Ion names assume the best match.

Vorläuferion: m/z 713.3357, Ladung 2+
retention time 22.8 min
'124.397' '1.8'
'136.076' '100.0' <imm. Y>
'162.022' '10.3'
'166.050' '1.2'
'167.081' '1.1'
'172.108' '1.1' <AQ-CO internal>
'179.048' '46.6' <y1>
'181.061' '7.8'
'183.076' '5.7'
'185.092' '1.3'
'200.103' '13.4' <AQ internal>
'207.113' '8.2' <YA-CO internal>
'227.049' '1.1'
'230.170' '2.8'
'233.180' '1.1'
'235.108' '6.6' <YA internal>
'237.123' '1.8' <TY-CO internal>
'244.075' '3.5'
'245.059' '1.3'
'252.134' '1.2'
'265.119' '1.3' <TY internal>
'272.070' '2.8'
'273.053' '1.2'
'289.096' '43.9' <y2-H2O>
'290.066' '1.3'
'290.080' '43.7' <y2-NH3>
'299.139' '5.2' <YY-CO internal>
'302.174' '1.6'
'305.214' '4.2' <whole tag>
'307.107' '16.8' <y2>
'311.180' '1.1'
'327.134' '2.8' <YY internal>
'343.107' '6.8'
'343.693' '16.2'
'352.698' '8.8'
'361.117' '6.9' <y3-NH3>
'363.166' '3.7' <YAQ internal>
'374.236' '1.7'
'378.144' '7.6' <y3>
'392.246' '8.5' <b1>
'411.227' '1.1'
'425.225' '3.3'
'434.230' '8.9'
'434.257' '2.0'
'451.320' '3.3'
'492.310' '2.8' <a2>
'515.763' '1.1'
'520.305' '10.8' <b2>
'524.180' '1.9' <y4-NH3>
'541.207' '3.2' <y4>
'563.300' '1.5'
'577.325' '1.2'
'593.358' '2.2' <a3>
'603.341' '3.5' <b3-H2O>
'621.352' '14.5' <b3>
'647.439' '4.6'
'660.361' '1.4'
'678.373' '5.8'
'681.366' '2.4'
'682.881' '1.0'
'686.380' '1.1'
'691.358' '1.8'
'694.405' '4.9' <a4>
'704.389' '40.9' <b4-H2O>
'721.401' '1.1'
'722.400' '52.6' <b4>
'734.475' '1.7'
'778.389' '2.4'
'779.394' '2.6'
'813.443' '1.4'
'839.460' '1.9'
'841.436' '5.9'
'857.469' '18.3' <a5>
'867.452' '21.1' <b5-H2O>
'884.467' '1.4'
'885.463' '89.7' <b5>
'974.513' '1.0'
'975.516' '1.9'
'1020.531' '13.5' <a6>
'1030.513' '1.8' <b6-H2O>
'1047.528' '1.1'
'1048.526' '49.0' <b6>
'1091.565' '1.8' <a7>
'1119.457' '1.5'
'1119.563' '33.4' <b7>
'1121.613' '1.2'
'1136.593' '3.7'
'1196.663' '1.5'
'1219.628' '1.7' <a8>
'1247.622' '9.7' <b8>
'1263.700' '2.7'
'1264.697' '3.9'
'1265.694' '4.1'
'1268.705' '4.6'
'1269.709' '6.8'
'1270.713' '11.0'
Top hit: (tmtpro)-SQTTYYAQC(cam)
Probability correct: 0.99
Also possible: nothing close
PTMs: a TMTpro tag on the N-terminus and carbamidomethylation on C9 | Monoisotopic mass: 1424.6567 Da | Bond coverage: 8 of 8 | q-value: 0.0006 | From protein: Endophilin-B2 (Sh3glb2, Q8R3V5) | Location: 259-267 | Species: Mus musculus | Observed mass: 1424.657 Da | Cleavage: one end was not made by the enzyme | Order not shown by the fragments: none

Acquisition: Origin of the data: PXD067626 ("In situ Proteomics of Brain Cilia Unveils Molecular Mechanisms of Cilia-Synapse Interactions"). Organism: Mus musculus. Sample conditions: extract: streptavidin-enriched biotinylated proteins; fraction: fraction 3. The peptides come from proteins digested with trypsin. How were the ions fragmented? By HCD.